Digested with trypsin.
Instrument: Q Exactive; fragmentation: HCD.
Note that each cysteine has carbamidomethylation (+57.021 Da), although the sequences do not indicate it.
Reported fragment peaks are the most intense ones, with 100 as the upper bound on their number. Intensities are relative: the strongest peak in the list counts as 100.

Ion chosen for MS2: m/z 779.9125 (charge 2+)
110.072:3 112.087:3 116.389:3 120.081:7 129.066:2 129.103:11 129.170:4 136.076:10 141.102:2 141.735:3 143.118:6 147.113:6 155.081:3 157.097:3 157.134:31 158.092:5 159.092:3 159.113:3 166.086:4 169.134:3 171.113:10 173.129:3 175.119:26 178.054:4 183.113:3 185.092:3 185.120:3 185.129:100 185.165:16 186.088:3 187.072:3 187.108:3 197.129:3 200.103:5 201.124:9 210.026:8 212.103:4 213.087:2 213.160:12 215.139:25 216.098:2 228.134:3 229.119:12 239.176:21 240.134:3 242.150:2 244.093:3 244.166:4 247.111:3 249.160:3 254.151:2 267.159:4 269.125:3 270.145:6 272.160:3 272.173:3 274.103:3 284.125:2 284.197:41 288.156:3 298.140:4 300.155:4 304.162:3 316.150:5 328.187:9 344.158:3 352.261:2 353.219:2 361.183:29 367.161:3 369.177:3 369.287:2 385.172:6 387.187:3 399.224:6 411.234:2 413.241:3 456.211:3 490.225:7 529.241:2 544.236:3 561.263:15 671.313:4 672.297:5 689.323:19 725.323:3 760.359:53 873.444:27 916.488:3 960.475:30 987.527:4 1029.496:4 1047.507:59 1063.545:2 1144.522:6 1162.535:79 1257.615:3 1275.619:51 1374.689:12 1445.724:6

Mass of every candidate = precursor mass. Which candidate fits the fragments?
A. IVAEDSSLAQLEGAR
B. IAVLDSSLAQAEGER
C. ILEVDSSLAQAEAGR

B, i.e. IAVLDSSLAQAEGER. Series b and y, matched ions: 6 for A, 16 for B and 2 for C.

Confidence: confident
Fragment assignments:
175.119,y(1)+
304.162,y(2)+
361.183,y(3)+
490.225,y(4)+
561.263,y(5)+
689.323,y(6)+
760.359,y(7)+
873.444,y(8)+
960.475,y(9)+
1047.507,y(10)+
1162.535,y(11)+
1275.619,y(12)+
1374.689,y(13)+
1445.724,y(14)+
185.129,b(2)+
284.197,b(3)+
158.092,y(1)-NH3+
344.158,y(3)-NH3+
544.236,y(5)-NH3+
671.313,y(6)-H2O+
672.297,y(6)-NH3+
1029.496,y(10)-H2O+
1144.522,y(11)-H2O+
1257.615,y(12)-H2O+
157.134,a(2)+
143.118,int. AV-CO
171.113,int. AV
173.129,int. SL-CO
183.113,int. SL-H2O
185.165,int. VL-CO
187.072,int. EG
200.103,int. AQ
201.124,int. SL
213.160,int. VL
229.119,int. LD
254.151,int. SLA-H2O
270.145,int. SSL-H2O
272.160,int. SLA
288.156,int. SSL
298.140,int. LDS-H2O
316.150,int. LDS
328.187,int. VLD
399.224,int. AVLD
112.087,imm(R-NH3)